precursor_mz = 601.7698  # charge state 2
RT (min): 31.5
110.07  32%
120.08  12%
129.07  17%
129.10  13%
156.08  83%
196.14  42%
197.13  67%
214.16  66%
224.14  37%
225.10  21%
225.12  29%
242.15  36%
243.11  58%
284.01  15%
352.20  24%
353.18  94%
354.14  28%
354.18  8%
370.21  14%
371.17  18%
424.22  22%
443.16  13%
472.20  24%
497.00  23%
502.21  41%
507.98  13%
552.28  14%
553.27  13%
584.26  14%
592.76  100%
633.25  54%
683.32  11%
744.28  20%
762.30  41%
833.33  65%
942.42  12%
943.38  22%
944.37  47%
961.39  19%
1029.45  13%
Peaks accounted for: 110.07 [imm(H)]; 156.08 [y1]; 214.16 [a2]; 224.14 [b2-H2O]; 225.10 [y2-H2O]; 225.12 [b2-NH3]; 242.15 [b2]; 243.11 [y2]; 352.20 [b3-H2O]; 353.18 [b3-NH3]; 354.14 [y3-NH3]; 370.21 [b3]; 371.17 [y3]; 424.22 [b4-NH3]; 472.20 [y8-H2O++]; 502.21 [y4]; 552.28 [b5-H2O]; 553.27 [b5-NH3]; 592.76 [parent-H2O++]; 633.25 [y5]; 683.32 [b6-H2O]; 744.28 [y6-H2O]; 762.30 [y6]; 833.33 [y7]; 942.42 [b8-H2O]; 943.38 [y8-H2O]; 944.37 [y8-NH3]; 961.39 [y8]; 1029.45 [b9-H2O]
Rank 1: QLQAEMMQSH - 0.99
Mods: none
Elemental formula: C48H79N15O17S2
Theoretical neutral mass: 1201.5220 Da
Precursor error: +2.5 ppm
Matched intensity: 82%
Source protein: von Willebrand factor A domain-containing protein 8 (VWA8, A3KMH1)
Position in protein: 429-438
Taxon: Homo sapiens

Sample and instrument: The biological source of the sample is Homo sapiens. Fragmentation: HCD.